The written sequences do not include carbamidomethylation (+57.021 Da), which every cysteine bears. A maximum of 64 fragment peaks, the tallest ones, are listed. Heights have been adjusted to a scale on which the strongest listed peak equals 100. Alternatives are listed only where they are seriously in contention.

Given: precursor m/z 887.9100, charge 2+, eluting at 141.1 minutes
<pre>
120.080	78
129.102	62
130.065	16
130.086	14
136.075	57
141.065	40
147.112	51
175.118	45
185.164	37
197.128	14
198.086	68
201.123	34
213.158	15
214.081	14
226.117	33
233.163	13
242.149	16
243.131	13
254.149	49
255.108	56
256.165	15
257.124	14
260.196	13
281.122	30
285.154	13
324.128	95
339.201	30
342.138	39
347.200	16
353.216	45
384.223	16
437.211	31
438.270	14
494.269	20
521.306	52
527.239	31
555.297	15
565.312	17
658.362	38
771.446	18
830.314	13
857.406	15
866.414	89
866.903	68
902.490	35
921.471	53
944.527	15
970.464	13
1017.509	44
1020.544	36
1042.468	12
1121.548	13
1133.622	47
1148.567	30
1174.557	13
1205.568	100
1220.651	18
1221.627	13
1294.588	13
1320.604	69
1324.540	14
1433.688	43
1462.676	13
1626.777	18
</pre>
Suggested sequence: [Carbamyl]-PGGSLDGMDMLHNFLK
Match confidence: 0.99
Competing matches: none close
Modifications: carbamylation on the N-terminus | Chemical formula: C76H119N21O24S2 | Calculated monoisotopic mass: 1773.8178 Da | Precursor mass error: -7.0 ppm | Share of listed intensity explained: 49% | Cleavages seen: 14 of 15 | Protein match: Neurolysin, mitochondrial (NLN, Q9BYT8) | Taxon: Homo sapiens | Neutral mass: 1773.805 Da | Order taken from the database: N13-F14
Matched peaks:
147.112 y1
260.196 y2
521.306 y4
658.362 y5
771.446 y6
902.490 y7
1017.509 y8
1148.567 y9
1205.568 y10
1320.604 y11
1433.688 y12
141.065 b1
198.086 b2
255.108 b3
342.138 b4
129.102 y1-H2O
130.086 y1-NH3
324.128 b4-H2O
437.211 b5-H2O
201.123 internal SL
120.080 F immonium

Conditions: The analysed material came from Homo sapiens. Sample details: run type: fraction series; strain: HEK293; material: cells; dose: 1 mg peptide; fraction: 01. Proteins were digested with trypsin. For these spectra the fragmentation method was HCD.